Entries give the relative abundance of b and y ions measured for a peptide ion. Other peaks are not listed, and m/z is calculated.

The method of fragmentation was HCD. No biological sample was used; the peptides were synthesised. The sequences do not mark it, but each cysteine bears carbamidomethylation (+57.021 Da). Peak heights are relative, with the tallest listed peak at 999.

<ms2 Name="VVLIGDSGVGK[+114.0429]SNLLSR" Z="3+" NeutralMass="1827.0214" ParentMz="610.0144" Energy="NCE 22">
<Mz>199.144 262.151 312.228 375.235 425.312 494.780 602.362 616.341 673.855 689.394 702.365 758.908 815.450 864.984 988.553</Mz>
<RelativeIntensity>240 10 130 20 40 20 10 40 40 30 490 410 999 70 50</RelativeIntensity>
<ann>"b2" "y2" "b3" "y3" "b4" "y8^2+" "y5" "y11^2+" "y12^2+" "y6" "y13^2+" "y14^2+" "y15^2+" "y16^2+" "y8"</ann>
</ms2>

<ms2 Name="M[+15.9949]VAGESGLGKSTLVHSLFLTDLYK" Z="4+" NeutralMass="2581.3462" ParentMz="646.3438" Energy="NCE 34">
<Mz>147.113 247.111 310.176 318.148 320.171 423.260 504.212 538.287 618.835 639.335 668.369 673.853 682.363 693.721 724.911 736.735 752.419 755.742 758.400 775.435 779.421 812.444 818.951 882.998 899.487 911.509 915.975 968.051 996.562 1012.571 1040.078 1080.554 1099.603 1236.662 1335.731</Mz>
<RelativeIntensity>979 856 918 489 61 652 61 326 795 510 143 143 82 204 61 82 469 326 82 122 714 82 285 102 897 510 61 61 204 612 122 61 999 367 61</RelativeIntensity>
<ann>"y1" "b2" "y2" "b3" "y5^2+" "y3" "b5" "y4" "y10^2+" "y5" "y11^2+" "b14^2+" "b20^3+" "y19^3+" "y12^2+" "y20^3+" "y6" "y21^3+" "b22^3+" "y13^2+" "y22^3+" "y23^3+" "y14^2+" "y15^2+" "y7" "y16^2+" "b18^2+" "y17^2+" "y18^2+" "y8" "y19^2+" "b21^2+" "y9" "y10" "y11"</ann>
</ms2>

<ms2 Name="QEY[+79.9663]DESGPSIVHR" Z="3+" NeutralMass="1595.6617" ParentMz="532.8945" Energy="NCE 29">
<Mz>156.593 175.119 206.127 258.108 262.669 306.185 312.178 354.711 383.222 411.246 426.738 491.259 524.330 548.773 611.362 616.165 670.288 708.415 745.208 765.437 832.240 852.469 889.261</Mz>
<RelativeIntensity>40 250 40 30 100 20 360 999 390 829 260 80 460 40 799 80 200 410 80 180 20 80 90</RelativeIntensity>
<ann>"y2^2+" "y1" "y3^2+" "b2" "y4^2+" "y5^2+" "y2" "y6^2+" "y7^2+" "y3" "y8^2+" "y9^2+" "y4" "y10^2+" "y5" "b4" "y11^2+" "y6" "b5" "y7" "b6" "y8" "b7"</ann>
</ms2>

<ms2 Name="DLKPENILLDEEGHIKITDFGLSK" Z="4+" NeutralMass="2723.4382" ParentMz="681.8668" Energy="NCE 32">
<Mz>147.113 229.118 234.145 347.229 349.179 357.213 404.250 405.721 462.263 551.319 563.621 583.309 601.316 629.861 639.011 640.840 658.372 666.346 697.352 722.893 767.393 787.415 790.085 793.413 810.436 832.783 844.928 880.477 901.470 923.520 958.012 1008.572 1121.656 1258.715 1315.737</Mz>
<RelativeIntensity>40 71 161 30 61 20 61 50 10 262 20 61 40 50 20 20 111 50 636 111 121 212 30 101 676 20 797 101 999 161 323 161 81 10 10</RelativeIntensity>
<ann>"y1" "b2" "y2" "y3" "b6^2+" "b3" "y4" "b7^2+" "b8^2+" "y5" "y15^3+" "b5" "y16^3+" "y11^2+" "y17^3+" "b11^2+" "y12^2+" "y6" "b6" "y13^2+" "y7" "y14^2+" "y21^3+" "b21^3+" "b7" "y22^3+" "y15^2+" "y8" "y16^2+" "b8" "y17^2+" "y9" "y10" "y11" "y12"</ann>
</ms2>